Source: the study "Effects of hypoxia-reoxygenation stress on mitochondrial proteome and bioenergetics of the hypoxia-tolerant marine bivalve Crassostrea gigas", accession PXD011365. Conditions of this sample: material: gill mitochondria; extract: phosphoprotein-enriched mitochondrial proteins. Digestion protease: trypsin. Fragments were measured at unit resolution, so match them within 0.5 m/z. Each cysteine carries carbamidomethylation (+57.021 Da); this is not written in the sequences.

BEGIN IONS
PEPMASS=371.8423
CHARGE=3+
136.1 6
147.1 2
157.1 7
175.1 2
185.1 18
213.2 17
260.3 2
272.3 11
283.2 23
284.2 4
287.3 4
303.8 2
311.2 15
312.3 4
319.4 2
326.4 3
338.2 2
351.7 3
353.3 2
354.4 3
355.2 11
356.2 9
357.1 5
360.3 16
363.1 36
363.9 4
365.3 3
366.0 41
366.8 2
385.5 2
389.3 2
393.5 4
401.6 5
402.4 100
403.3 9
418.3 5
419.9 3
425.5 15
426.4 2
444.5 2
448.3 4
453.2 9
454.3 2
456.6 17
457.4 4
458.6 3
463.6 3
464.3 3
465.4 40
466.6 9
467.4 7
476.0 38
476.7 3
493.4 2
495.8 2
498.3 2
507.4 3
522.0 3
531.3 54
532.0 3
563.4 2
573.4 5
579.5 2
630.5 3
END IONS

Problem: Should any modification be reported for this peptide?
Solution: No, none.

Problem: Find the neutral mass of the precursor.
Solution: Taking the proton mass 1.00728 off the m/z and then multiplying by 3 gives 1112.505 Da.

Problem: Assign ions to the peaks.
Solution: y1 +R at 175.1; y4 +FNH at 573.4; y4 2+ at 287.3; y5 2+ +E at 351.7; y6 2+ +T at 402.4; y7 2+ +F at 476.0; b2 +YF at 311.2; a2 at 283.2; p-H2O 3+ at 366.0

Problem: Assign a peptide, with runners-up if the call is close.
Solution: YFTEFNHR
Posterior probability: 0.99

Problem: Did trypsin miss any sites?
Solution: None present.